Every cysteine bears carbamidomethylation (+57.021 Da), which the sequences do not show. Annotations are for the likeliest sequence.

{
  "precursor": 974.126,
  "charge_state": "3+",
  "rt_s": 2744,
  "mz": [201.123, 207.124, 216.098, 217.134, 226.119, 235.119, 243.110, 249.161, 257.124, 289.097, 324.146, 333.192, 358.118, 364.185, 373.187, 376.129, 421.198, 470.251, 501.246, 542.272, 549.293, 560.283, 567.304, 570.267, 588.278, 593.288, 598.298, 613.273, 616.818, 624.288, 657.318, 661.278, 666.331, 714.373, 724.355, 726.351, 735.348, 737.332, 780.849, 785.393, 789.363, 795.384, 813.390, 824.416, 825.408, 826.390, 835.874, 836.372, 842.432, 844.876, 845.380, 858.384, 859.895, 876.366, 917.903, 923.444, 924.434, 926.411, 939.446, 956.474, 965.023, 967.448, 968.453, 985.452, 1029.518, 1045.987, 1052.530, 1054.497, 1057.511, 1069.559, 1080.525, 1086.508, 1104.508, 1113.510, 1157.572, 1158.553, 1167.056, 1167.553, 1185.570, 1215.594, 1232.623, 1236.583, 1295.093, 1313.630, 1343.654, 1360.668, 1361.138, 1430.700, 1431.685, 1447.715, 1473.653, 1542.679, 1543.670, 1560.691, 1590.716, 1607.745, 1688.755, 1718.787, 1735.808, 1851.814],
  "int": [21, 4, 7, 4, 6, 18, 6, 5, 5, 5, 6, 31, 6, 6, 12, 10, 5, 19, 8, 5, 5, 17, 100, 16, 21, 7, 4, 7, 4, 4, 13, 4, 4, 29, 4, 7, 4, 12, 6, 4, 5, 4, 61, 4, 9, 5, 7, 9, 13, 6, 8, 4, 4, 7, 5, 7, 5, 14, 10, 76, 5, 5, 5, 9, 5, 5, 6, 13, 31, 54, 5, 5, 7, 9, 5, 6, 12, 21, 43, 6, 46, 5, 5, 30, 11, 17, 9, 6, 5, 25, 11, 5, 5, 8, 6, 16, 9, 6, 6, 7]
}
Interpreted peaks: 333.192 (y2); 470.251 (y3); 567.304 (y4); 714.373 (y5); 842.432 (y6); 956.474 (y7); 1069.559 (y8); 1232.623 (y9); 616.818 (y9++); 1447.715 (y11); 724.355 (y11++); 1607.745 (y12); 1735.808 (y13); 1054.497 (y16++); 1167.056 (y18++); 201.123 (b2); 364.185 (b3); 588.278 (b5); 813.390 (b7); 1057.511 (b9); 1185.570 (b10); 593.288 (b10++); 1313.630 (b11); 657.318 (b11++); 1473.653 (b12); 737.332 (b12++); 1560.691 (b13); 780.849 (b13++); 1688.755 (b14); 844.876 (b14++); 1851.814 (b15); 926.411 (b15++); 549.293 (y4-H2O); 825.408 (y6-NH3); 939.446 (y7-NH3); 1052.530 (y8-NH3); 1215.594 (y9-NH3); 1343.654 (y10-NH3); 1590.716 (y12-NH3); 1718.787 (y13-NH3); 859.895 (y13-NH3++); 1045.987 (y16-NH3++); 570.267 (b5-H2O); 795.384 (b7-H2O); 1167.553 (b10-H2O); 1542.679 (b13-H2O); 1543.670 (b13-NH3); 835.874 (b14-H2O++); 836.372 (b14-NH3++); 917.903 (b15-NH3++); 560.283 (a5); 785.393 (a7); 1029.518 (a9); 1157.572 (a10); 968.453 (precursor-NH3+++); 207.124 (internal HP-CO); 216.098 (internal SQ); 226.119 (internal PQ); 235.119 (internal HP); 243.110 (internal NQ); 257.124 (internal QQ); 289.097 (internal QC); 324.146 (internal HW); 358.118 (internal QCS-H2O); 373.187 (internal QPF); 376.129 (internal QCS); 421.198 (internal PHW); 501.246 (internal QPFQ); 598.298 (internal PQPFQ); 661.278 (internal PFQQC); 726.351 (internal PQPFQQ); 845.380 (b14++ iso1)
Best candidate: TVYSHPQPFQQCSQYINQFPHWK
Match confidence: 99%
Calculated monoisotopic mass: 2919.3551 Da; Measured neutral mass: 2919.356 Da; Order not shown by the fragments: T1-V2, S4-H5, P6-Q7, P8-F9, W22-K23

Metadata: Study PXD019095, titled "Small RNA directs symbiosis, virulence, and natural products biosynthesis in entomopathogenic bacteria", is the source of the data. Organism: Photorhabdus laumondii. The proteins had been digested by trypsin. The mass spectrometer was Q Exactive.